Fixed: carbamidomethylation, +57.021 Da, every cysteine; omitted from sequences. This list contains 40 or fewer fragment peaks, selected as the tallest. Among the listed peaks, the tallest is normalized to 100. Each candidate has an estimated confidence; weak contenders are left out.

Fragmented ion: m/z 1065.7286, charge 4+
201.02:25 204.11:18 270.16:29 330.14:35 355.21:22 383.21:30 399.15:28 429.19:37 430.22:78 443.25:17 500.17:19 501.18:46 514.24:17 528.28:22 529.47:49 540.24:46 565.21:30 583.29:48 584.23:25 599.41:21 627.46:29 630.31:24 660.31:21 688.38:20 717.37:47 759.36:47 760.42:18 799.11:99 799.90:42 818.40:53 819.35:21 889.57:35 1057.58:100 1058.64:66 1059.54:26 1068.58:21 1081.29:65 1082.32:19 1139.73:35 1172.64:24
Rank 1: no reliable match

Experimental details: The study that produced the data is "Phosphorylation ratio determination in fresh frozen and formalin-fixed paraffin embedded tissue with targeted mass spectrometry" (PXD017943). Organism: Homo sapiens. Acquisition was done on Orbitrap Fusion Lumos. Fragment m/z values are accurate only to about 0.5.